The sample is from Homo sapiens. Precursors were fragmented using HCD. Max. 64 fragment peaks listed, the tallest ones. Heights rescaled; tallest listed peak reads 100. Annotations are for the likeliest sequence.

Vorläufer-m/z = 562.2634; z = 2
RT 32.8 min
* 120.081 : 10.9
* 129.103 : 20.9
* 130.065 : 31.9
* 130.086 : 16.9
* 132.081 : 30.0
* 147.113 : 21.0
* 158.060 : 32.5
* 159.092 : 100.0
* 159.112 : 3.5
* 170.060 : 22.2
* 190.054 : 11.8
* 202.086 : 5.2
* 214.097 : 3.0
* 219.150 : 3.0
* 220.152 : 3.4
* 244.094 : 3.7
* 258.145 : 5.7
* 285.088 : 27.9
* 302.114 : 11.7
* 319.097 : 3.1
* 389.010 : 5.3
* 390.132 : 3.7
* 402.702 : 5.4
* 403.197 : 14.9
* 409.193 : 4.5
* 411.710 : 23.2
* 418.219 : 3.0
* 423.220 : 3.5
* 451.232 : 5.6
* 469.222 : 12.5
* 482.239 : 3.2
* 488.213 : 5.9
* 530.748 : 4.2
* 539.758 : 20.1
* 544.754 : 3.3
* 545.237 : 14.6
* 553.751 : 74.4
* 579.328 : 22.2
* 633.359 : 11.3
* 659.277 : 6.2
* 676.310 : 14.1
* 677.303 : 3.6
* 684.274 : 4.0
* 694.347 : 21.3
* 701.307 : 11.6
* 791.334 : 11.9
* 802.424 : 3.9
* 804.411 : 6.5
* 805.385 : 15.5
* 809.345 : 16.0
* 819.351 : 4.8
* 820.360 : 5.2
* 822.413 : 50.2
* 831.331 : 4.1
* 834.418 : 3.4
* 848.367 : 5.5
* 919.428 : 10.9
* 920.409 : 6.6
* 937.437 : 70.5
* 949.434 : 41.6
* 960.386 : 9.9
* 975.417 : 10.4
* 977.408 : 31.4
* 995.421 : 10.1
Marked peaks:
| m/z | ion |
|---|---|
| 147.11 | y1 |
| 423.22 | y3 |
| 579.33 | y4 |
| 694.35 | y5 |
| 822.41 | y6 |
| 411.71 | y6++ |
| 937.44 | y7 |
| 469.22 | y7++ |
| 302.11 | b2 |
| 701.31 | b5 |
| 848.37 | b6 |
| 977.41 | b7 |
| 129.10 | y1-H2O |
| 130.09 | y1-NH3 |
| 258.15 | y2-H2O |
| 804.41 | y6-H2O |
| 805.39 | y6-NH3 |
| 402.70 | y6-H2O++ |
| 403.20 | y6-NH3++ |
| 919.43 | y7-H2O |
| 920.41 | y7-NH3 |
| 684.27 | b5-NH3 |
| 831.33 | b6-NH3 |
| 960.39 | b7-NH3 |
| 553.75 | prec-NH3++ |
| 244.09 | DQ internal |
| 120.08 | immonium F |
| 159.09 | immonium W |
Ranking:
#1 WDQDRFEK - very strong
Modified residues: none | Formula: C50H70N14O16 | Monoisotopic mass: 1122.5094 Da | Backbone bonds with an ion: 7 of 7 | From protein: DNA-directed RNA polymerases I and III subunit RPAC1 (POLR1C, O15160) | Position in protein: 40-47 | Taxon: Homo sapiens